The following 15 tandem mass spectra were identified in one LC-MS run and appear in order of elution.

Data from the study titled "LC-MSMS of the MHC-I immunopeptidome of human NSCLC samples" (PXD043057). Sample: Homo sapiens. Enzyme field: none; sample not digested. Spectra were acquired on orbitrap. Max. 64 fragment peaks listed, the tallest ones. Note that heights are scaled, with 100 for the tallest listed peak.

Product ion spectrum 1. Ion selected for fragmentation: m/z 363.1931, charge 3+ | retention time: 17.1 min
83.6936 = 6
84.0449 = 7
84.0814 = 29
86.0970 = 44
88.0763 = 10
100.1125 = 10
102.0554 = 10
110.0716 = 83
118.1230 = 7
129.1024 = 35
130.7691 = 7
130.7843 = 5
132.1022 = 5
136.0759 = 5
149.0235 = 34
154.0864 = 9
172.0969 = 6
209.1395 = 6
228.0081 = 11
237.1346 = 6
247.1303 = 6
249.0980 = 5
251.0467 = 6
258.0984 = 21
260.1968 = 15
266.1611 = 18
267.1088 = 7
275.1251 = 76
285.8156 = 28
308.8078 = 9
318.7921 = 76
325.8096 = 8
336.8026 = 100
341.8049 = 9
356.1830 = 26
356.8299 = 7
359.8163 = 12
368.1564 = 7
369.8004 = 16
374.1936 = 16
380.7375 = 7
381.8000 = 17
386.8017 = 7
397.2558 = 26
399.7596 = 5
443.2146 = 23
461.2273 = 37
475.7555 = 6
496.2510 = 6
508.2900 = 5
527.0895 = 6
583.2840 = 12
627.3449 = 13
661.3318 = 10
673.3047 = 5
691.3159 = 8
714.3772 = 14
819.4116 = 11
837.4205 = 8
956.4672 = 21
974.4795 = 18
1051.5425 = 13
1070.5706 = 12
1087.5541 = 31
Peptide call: HHVSTEHKL
Certainty: confident
Elemental formula: C47H74N16O14 | Explained intensity: 43% | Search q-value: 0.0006 | Source protein: Zinc finger and BTB domain-containing protein 10 (ZBTB10, Q96DT7) | Precursor neutral mass: 1086.557 Da
Peak identities: {"imm(E-H2O)": 84.0449, "imm(K-NH3)": 84.0814, "imm(L/I)": 86.0970, "imm(E)": 102.0554, "imm(H)": 110.0716, "y1": 132.1022, "a2": 247.1303, "y2": 260.1968, "b2": 275.1251, "b3-H2O": 356.1830, "int. TEH": 368.1564, "b3": 374.1936, "y3": 397.2558, "b4-H2O": 443.2146, "b4": 461.2273, "y8++": 475.7555, "int. TEHK": 496.2510, "y4-H2O": 508.2900, "y5": 627.3449, "b6-H2O": 673.3047, "b6": 691.3159, "y6": 714.3772, "b8": 956.4672}

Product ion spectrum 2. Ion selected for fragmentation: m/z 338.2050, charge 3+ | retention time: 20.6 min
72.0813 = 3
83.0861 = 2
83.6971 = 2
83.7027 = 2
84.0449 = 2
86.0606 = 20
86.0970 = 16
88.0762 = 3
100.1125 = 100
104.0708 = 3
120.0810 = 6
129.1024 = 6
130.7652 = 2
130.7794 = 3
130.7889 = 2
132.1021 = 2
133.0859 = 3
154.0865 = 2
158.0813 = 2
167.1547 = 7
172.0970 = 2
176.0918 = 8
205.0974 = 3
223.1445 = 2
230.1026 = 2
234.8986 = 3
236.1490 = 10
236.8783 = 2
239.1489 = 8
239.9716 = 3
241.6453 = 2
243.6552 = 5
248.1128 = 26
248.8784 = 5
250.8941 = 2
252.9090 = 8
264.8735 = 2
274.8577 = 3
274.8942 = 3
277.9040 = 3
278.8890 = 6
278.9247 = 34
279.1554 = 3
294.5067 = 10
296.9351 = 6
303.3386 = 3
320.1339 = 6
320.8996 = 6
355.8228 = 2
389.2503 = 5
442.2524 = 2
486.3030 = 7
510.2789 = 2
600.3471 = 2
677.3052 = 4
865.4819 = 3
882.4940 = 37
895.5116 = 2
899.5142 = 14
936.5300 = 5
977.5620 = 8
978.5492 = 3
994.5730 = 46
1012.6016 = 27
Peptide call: QRKGGPTRL
Certainty: fairly confident
Elemental formula: C42H77N17O12 | Explained intensity: 13% | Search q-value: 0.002 | Source protein: C-Maf-inducing protein (CMIP, Q8IY22) | Precursor neutral mass: 1011.593 Da
Peak identities: {"imm(Q-NH3)": 84.0449, "imm(L/I)": 86.0970, "y1": 132.1021, "y4++": 243.6552, "y3": 389.2503, "y4": 486.3030, "b5-NH3": 510.2789, "y6": 600.3471, "parent": 1012.6016}

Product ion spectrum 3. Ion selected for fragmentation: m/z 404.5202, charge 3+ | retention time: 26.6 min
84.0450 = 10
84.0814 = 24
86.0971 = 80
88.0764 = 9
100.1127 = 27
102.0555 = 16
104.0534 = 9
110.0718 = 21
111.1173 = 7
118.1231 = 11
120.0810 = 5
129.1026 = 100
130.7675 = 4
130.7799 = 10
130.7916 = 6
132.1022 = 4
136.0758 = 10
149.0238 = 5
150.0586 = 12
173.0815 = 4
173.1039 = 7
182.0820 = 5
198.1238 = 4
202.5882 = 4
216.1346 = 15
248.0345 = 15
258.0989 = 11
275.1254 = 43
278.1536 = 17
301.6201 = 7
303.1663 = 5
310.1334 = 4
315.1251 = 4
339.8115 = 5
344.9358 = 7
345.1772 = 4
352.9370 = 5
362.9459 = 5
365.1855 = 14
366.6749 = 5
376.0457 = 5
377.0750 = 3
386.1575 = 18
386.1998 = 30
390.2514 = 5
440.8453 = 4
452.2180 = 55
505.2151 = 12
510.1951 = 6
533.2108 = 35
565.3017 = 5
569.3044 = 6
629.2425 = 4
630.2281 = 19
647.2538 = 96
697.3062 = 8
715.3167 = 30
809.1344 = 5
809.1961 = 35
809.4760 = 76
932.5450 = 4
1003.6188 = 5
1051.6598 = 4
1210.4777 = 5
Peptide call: HHEENISSKM
Certainty: confident
Elemental formula: C49H78N16O18S | Explained intensity: 51% | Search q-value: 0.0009 | Source protein: Spectrin alpha chain, non-erythrocytic 1 (SPTAN1, Q13813) | Precursor neutral mass: 1210.539 Da
Peak identities: {"imm(E-H2O)": 84.0450, "imm(K-NH3)": 84.0814, "imm(L/I)": 86.0971, "imm(E)": 102.0555, "imm(M)": 104.0534, "imm(H)": 110.0718, "y1": 150.0586, "int. SK-H2O": 198.1238, "b3++": 202.5882, "int. SK": 216.1346, "b2": 275.1254, "y2": 278.1536, "int. SSK": 303.1663, "b5-H2O++": 315.1251, "y3": 365.1855, "b3-H2O": 386.1575, "y4": 452.2180, "a4": 505.2151, "int. HEEN": 510.1951, "b4": 533.2108, "y5": 565.3017, "b5-H2O": 629.2425, "b5-NH3": 630.2281, "b5": 647.2538}

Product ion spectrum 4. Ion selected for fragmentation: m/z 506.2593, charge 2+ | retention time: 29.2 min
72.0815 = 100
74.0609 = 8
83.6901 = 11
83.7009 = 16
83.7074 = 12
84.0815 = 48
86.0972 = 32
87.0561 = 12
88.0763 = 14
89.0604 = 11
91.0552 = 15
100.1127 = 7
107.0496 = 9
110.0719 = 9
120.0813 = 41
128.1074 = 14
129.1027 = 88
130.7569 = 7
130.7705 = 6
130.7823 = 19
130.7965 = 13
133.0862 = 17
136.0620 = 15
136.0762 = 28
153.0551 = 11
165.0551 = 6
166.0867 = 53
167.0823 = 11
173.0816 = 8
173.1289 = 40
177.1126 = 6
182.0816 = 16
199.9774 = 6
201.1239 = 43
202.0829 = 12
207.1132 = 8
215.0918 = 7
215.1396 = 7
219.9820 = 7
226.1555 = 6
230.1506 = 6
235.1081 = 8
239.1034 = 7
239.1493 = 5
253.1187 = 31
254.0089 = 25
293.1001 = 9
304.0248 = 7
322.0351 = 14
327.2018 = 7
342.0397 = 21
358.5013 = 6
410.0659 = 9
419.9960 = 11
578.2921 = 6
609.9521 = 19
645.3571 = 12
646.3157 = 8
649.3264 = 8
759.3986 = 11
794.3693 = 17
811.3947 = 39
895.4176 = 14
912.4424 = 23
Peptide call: VTKSTQNSF
Certainty: confident
Elemental formula: C43H70N12O16 | Explained intensity: 45% | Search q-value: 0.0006 | Source protein: ATP-dependent DNA helicase Q1 (RECQL, P46063) | Precursor neutral mass: 1010.504 Da
Peak identities: {"imm(V)": 72.0815, "imm(T)": 74.0609, "imm(K-NH3)": 84.0815, "imm(N)": 87.0561, "imm(F)": 120.0813, "y1": 166.0867, "a2": 173.1289, "b2": 201.1239, "y2-H2O": 235.1081, "y2": 253.1187, "b6": 645.3571, "b7": 759.3986, "y7-NH3": 794.3693, "y7": 811.3947, "y8-NH3": 895.4176, "y8": 912.4424}

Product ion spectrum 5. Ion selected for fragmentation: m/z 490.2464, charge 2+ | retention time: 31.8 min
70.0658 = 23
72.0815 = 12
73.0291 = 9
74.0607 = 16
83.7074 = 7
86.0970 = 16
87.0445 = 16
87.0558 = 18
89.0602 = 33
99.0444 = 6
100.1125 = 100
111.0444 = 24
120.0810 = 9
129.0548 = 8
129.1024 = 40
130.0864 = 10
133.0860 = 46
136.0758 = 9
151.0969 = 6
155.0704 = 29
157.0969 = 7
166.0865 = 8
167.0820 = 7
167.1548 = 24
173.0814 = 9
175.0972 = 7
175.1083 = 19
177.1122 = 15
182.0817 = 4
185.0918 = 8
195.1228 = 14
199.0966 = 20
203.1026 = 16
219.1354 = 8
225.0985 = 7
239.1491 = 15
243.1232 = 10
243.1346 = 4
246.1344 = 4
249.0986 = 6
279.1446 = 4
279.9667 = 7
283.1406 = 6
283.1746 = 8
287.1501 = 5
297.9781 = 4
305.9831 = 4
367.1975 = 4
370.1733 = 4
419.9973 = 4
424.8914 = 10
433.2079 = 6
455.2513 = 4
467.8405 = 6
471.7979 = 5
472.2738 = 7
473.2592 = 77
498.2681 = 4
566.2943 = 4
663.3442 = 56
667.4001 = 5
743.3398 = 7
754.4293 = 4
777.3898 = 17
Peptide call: TTNPNASKF
Certainty: confident
Elemental formula: C42H66N12O15 | Explained intensity: 21% | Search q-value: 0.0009 | Source protein: Cysteine and glycine-rich protein 1 (CSRP1, P21291) | Precursor neutral mass: 978.478 Da
Peak identities: {"imm(P)": 70.0658, "a1": 74.0607, "imm(N)": 87.0558, "imm(F)": 120.0810, "y1": 166.0865, "a2": 175.1083, "b2-H2O": 185.0918, "b2": 203.1026, "y5": 566.2943, "y6": 663.3442, "y7": 777.3898}

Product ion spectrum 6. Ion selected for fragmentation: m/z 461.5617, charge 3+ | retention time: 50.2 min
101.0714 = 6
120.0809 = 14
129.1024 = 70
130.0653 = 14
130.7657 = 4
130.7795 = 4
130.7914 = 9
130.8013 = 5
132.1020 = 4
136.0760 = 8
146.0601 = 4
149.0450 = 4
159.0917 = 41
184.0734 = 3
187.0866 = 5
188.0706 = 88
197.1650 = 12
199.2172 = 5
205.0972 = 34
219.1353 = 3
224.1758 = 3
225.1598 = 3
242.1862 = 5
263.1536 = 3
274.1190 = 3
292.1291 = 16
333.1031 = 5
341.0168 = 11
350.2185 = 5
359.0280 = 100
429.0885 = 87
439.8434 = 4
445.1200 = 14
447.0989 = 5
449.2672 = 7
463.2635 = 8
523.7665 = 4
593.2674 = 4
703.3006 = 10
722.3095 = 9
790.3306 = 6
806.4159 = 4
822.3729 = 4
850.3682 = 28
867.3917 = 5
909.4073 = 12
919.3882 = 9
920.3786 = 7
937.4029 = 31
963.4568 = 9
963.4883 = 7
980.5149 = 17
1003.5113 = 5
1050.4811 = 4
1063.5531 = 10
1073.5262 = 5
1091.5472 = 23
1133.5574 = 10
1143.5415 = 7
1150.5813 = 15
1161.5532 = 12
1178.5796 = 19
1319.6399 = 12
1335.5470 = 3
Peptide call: KIFSSRDEQSW
Certainty: fairly confident
Elemental formula: C61H91N17O20 | Explained intensity: 24% | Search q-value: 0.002 | Source protein: Activin receptor type-1-like (ACVRL1, P37023) | Precursor neutral mass: 1381.663 Da
Peak identities: {"imm(Q)": 101.0714, "imm(F)": 120.0809, "imm(W)": 159.0917, "y1-H2O": 187.0866, "y1": 205.0972, "b2-H2O": 224.1758, "b2-NH3": 225.1598, "b2": 242.1862, "y2-H2O": 274.1190, "y2": 292.1291, "b8": 963.4883, "a9": 1063.5531, "b9": 1091.5472, "a10": 1150.5813, "b10-NH3": 1161.5532, "b10": 1178.5796}

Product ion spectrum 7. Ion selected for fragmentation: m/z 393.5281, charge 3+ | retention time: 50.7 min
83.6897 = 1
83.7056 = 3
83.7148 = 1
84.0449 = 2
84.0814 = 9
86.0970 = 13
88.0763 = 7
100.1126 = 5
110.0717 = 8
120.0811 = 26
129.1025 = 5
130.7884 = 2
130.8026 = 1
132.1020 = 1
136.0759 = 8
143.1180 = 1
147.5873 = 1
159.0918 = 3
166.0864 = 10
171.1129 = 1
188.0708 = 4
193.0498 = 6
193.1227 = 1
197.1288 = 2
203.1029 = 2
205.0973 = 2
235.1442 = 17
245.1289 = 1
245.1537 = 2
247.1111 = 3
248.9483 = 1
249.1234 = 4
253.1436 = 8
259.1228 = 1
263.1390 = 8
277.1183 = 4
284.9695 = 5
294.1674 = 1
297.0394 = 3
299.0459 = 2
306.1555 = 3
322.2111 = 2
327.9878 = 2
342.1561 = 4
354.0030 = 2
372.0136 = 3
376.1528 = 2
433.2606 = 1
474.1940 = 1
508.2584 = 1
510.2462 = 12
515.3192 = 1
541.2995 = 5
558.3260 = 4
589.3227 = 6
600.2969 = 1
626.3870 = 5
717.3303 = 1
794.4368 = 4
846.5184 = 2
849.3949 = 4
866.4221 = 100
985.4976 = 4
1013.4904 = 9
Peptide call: RHVDRSDFF
Certainty: fairly confident
Elemental formula: C52H75N17O15 | Explained intensity: 45% | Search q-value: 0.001 | Source protein: Poly(A) polymerase alpha (PAPOLA, P51003) | Precursor neutral mass: 1177.562 Da
Peak identities: {"imm(H)": 110.0717, "imm(F)": 120.0811, "b2++": 147.5873, "y1": 166.0864, "b2": 294.1674, "int. DRSD": 474.1940, "b4": 508.2584, "b7-NH3": 849.3949, "b7": 866.4221, "a8": 985.4976, "b8": 1013.4904}

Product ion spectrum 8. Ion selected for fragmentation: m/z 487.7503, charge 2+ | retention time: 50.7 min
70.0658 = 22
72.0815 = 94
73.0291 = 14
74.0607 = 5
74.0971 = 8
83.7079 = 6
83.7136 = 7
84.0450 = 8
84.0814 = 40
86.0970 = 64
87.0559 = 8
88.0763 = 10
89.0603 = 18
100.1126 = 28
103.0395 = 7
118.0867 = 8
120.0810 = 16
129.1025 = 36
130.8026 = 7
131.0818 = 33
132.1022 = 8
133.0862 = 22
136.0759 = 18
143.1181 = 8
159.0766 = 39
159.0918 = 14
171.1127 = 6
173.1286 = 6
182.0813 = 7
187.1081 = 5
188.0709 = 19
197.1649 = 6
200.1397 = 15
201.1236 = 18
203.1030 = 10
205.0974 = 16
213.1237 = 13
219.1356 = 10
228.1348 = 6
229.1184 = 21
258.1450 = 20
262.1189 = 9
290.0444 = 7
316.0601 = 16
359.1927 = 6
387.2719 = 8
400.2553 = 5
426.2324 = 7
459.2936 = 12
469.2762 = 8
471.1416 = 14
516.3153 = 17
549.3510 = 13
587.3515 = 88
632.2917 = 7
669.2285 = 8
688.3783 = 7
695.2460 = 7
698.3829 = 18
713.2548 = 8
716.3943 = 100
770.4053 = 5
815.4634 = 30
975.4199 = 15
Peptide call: KAISPSEGW
Certainty: fairly confident
Elemental formula: C44H67N11O14 | Explained intensity: 17% | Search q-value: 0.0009 | Precursor neutral mass: 973.486 Da
Peak identities: {"imm(P)": 70.0658, "imm(E-H2O)": 84.0450, "imm(K-NH3)": 84.0814, "imm(L/I)": 86.0970, "imm(W)": 159.0918, "b2": 200.1397, "y1": 205.0974, "y2": 262.1189, "b4": 400.2553, "b8": 770.4053}
Likely co-fragmented peptide: SAVEAERLV/2 at m/z 487.27, with y1 118.0867, b2 159.0766, b3 258.1450, y3 387.2719, y4 516.3153, y5 587.3515, y6 716.3943, y7 815.4634

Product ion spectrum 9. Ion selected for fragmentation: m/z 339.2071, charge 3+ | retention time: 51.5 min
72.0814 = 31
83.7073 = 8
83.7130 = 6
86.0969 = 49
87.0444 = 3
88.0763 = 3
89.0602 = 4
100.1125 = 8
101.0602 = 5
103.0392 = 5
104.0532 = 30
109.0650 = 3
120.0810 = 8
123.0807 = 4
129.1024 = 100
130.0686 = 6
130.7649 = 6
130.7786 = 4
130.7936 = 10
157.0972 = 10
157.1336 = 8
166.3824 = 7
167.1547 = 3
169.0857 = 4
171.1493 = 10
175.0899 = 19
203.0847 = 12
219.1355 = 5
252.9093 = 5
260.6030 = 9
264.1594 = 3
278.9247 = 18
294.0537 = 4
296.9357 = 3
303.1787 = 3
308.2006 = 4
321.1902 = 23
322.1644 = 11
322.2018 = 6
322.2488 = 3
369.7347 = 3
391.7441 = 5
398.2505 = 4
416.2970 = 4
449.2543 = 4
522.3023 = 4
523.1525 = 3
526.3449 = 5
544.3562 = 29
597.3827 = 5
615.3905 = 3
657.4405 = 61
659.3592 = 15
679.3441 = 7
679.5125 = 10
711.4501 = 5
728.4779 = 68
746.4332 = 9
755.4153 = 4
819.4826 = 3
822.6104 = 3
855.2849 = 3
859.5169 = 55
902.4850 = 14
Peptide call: GVMALQRKL
Certainty: confident
Elemental formula: C44H82N14O11S | Explained intensity: 61% | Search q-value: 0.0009 | Source protein: Spectrin beta chain, non-erythrocytic 1 (SPTBN1, Q01082) | Precursor neutral mass: 1014.599 Da
Peak identities: {"imm(V)": 72.0814, "imm(L/I)": 86.0969, "imm(M)": 104.0532, "a2": 129.1024, "b2": 157.0972, "int. MA-CO": 175.0899, "int. MA": 203.0847, "int. LQR": 398.2505, "y3": 416.2970, "y4-H2O": 526.3449, "y4": 544.3562, "y5": 657.4405, "y6-NH3": 711.4501, "y6": 728.4779, "y7": 859.5169}

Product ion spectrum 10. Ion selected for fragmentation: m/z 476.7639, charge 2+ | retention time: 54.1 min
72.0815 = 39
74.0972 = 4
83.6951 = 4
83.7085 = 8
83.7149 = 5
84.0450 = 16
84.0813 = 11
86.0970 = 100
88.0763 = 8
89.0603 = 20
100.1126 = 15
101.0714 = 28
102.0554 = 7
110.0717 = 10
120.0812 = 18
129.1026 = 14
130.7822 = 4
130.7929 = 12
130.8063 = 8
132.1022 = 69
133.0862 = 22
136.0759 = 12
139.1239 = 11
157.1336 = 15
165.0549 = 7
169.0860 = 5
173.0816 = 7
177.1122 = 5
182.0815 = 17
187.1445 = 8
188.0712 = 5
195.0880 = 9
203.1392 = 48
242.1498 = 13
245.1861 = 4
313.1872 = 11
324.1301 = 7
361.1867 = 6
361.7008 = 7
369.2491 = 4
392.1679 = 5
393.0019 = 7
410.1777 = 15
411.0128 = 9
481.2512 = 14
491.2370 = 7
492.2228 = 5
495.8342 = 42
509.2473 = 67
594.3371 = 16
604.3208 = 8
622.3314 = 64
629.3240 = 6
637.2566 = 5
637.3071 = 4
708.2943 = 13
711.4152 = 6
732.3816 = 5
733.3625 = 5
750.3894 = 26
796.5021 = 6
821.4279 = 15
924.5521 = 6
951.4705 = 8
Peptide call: GHSQVLQAI
Certainty: fairly confident
Also possible: GHQSVIQAL (doubtful)
Elemental formula: C41H69N13O13 | Explained intensity: 60% | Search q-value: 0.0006 | Source protein: NF-kappa-B inhibitor zeta (NFKBIZ, Q9BYH8) | Precursor neutral mass: 951.513 Da
Peak identities for the first candidate: {"imm(V)": 72.0815, "imm(Q-NH3)": 84.0450, "imm(L/I)": 86.0970, "imm(Q)": 101.0714, "imm(H)": 110.0717, "y1": 132.1022, "b2": 195.0880, "y2": 203.1392, "int. LQ": 242.1498, "y3-H2O": 313.1872, "b4-H2O": 392.1679, "b4": 410.1777, "a5": 481.2512, "b5-H2O": 491.2370, "b5-NH3": 492.2228, "b5": 509.2473, "a6": 594.3371, "b6-H2O": 604.3208, "b6": 622.3314, "b7-H2O": 732.3816, "b7-NH3": 733.3625, "b7": 750.3894, "b8": 821.4279}

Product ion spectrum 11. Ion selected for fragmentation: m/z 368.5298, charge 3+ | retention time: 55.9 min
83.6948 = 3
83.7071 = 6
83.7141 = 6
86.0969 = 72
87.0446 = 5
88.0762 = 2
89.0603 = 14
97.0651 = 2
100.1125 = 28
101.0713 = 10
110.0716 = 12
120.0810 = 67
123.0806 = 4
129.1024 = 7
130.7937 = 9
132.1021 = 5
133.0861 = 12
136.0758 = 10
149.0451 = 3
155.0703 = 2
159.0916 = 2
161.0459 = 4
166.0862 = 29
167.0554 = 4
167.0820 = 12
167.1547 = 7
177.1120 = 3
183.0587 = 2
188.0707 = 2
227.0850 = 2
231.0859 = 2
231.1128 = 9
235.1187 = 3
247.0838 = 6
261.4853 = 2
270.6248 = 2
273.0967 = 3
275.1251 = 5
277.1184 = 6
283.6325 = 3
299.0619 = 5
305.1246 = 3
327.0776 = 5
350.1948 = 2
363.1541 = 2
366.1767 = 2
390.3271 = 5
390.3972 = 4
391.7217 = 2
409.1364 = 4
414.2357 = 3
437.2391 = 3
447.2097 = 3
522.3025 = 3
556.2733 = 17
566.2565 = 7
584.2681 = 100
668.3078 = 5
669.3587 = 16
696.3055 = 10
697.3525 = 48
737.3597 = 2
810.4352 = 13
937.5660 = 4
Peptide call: HHATHILQF
Certainty: confident
Elemental formula: C51H74N16O12 | Explained intensity: 62% | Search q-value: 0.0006 | Source protein: FYVE, RhoGEF and PH domain-containing protein 5 (FGD5, Q6ZNL6) | Precursor neutral mass: 1102.568 Da
Peak identities: {"imm(L/I)": 86.0969, "imm(Q)": 101.0713, "imm(H)": 110.0716, "imm(F)": 120.0810, "y1": 166.0862, "b2": 275.1251, "y2-NH3": 277.1184, "b5-H2O++": 283.6325, "b4": 447.2097, "a5": 556.2733, "b5-H2O": 566.2565, "b5": 584.2681, "a6": 669.3587, "b6": 697.3525, "b7": 810.4352}

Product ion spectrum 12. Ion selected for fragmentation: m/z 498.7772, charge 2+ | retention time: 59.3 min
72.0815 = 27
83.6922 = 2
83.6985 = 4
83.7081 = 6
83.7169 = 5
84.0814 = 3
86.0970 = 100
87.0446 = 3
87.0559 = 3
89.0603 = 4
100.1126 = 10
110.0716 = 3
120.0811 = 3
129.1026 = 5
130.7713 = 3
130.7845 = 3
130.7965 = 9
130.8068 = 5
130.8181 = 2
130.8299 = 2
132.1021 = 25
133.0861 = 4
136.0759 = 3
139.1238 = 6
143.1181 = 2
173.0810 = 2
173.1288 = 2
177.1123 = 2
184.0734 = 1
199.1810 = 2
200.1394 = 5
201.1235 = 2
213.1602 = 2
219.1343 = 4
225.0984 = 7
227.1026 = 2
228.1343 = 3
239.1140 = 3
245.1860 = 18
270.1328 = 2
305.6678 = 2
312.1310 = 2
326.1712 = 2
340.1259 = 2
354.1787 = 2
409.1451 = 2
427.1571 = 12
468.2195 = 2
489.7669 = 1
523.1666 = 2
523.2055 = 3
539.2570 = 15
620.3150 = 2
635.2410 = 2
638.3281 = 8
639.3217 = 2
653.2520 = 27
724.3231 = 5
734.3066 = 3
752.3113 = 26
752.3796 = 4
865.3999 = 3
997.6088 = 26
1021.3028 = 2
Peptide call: THTQAVNLL
Certainty: confident
Elemental formula: C43H73N13O14 | Explained intensity: 47% | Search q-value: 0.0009 | Source protein: Multiple PDZ domain protein (MPDZ, O75970) | Precursor neutral mass: 995.540 Da
Peak identities: {"imm(V)": 72.0815, "imm(L/I)": 86.0970, "imm(N)": 87.0559, "imm(H)": 110.0716, "y1": 132.1021, "int. NL-CO": 200.1394, "int. NL": 228.1343, "b2": 239.1140, "y2": 245.1860, "b5++": 270.1328, "b4": 468.2195, "b5": 539.2570, "b6-H2O": 620.3150, "b6": 638.3281}
Likely co-fragmented peptide: SHSDPEVLI/2 at m/z 498.75, with b2 225.0984, b3 312.1310, b4 427.1571, b6 653.2520, b8 865.3999

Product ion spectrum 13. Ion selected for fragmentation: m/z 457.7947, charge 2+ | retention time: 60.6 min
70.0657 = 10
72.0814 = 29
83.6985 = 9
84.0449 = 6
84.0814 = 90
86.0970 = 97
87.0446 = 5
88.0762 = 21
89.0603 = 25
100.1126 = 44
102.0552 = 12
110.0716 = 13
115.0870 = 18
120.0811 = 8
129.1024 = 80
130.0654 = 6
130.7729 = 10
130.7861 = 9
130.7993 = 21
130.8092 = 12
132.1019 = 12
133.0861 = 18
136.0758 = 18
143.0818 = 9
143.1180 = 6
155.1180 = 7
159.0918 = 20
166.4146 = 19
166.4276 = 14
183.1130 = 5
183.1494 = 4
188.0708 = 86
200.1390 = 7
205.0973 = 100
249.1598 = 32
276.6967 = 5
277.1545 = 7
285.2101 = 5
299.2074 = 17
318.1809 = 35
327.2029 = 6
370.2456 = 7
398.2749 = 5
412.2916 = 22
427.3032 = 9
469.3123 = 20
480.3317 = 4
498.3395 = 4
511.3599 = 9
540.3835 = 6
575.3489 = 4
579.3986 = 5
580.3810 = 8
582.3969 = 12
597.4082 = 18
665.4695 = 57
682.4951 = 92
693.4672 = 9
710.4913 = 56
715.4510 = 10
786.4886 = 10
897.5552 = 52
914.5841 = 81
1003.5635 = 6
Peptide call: KAVKAVLW
Certainty: confident
Elemental formula: C45H75N11O9 | Explained intensity: 51% | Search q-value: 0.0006 | Source protein: Protein numb homolog (NUMB, P49757) | Precursor neutral mass: 913.575 Da
Peak identities: {"imm(V)": 72.0814, "imm(K-NH3)": 84.0814, "imm(L/I)": 86.0970, "imm(W)": 159.0918, "b2-NH3": 183.1130, "b2": 200.1390, "y1": 205.0973, "b3": 299.2074, "y2": 318.1809, "int. AVKA": 370.2456, "int. VKAV": 398.2749, "int. KAVL": 412.2916, "b4": 427.3032, "b5-H2O": 480.3317, "b5": 498.3395, "b6-H2O": 579.3986, "b6-NH3": 580.3810, "b6": 597.4082, "a7": 682.4951, "b7-NH3": 693.4672, "b7": 710.4913, "y6": 715.4510, "y7": 786.4886, "parent": 914.5841}

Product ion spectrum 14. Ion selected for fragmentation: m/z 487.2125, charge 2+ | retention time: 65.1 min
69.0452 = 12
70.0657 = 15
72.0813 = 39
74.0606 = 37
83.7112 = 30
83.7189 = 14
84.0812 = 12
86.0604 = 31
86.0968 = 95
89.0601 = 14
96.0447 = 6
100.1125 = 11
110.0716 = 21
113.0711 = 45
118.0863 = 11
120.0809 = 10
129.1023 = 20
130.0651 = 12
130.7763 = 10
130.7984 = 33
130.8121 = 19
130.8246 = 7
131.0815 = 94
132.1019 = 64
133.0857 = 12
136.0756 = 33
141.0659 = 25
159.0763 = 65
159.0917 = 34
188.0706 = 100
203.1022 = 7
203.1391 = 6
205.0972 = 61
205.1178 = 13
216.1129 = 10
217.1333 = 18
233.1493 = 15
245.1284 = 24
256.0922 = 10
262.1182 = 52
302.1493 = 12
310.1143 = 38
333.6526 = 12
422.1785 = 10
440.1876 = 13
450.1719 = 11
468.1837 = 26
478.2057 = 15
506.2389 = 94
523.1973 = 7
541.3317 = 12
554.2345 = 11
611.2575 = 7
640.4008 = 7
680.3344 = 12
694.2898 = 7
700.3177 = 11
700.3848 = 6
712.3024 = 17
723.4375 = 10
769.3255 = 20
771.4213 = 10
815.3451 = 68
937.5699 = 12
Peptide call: GTDGHPFGW
Certainty: confident
Elemental formula: C45H56N12O13 | Explained intensity: 50% | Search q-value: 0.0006 | Source protein: Glutamine synthetase (GLUL, P15104) | Precursor neutral mass: 972.410 Da
Peak identities: {"imm(P)": 70.0657, "imm(T)": 74.0606, "imm(H)": 110.0716, "imm(F)": 120.0809, "a2": 131.0815, "b2-H2O": 141.0659, "b2": 159.0763, "imm(W)": 159.0917, "y1": 205.0972, "int. PF-CO": 217.1333, "int. PF": 245.1284, "b3-H2O": 256.0922, "y2": 262.1182, "int. PFG": 302.1493, "int. DGH": 310.1143, "a5": 440.1876, "b5-H2O": 450.1719, "b5": 468.1837, "parent-H2O++": 478.2057, "y4": 506.2389, "b7-H2O": 694.2898, "y6": 700.3177, "b7": 712.3024, "b8": 769.3255, "y7": 815.3451}

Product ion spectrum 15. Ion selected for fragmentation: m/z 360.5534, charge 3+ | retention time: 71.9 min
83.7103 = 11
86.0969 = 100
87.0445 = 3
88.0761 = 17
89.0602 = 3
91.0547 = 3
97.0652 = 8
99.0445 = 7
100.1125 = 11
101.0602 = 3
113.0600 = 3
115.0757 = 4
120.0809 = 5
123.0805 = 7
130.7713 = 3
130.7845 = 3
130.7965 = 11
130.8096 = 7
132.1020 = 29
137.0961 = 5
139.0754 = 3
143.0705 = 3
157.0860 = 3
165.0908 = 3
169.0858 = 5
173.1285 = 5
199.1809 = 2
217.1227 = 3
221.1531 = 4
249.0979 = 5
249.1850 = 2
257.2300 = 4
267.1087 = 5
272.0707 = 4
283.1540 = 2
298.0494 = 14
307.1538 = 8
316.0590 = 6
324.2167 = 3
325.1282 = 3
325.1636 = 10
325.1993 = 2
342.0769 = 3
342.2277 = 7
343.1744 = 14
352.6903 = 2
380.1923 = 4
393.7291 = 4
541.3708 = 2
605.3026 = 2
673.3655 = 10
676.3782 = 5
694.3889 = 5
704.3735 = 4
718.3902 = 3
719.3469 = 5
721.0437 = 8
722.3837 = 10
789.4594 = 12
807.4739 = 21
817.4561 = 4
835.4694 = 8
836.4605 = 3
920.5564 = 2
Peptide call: EHLKDVILL
Certainty: confident
Elemental formula: C50H86N12O14 | Explained intensity: 41% | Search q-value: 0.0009 | Source protein: Transmembrane protein 208 (TMEM208, Q9BTX3) | Precursor neutral mass: 1078.638 Da
Peak identities: {"imm(L/I)": 86.0969, "y1": 132.1020, "b2-H2O": 249.0979, "b2": 267.1087, "b6-H2O++": 352.6903, "b3": 380.1923, "b5-H2O": 605.3026, "a6": 694.3889, "b6-H2O": 704.3735, "b6": 722.3837, "a7": 807.4739, "b7-H2O": 817.4561, "b7": 835.4694}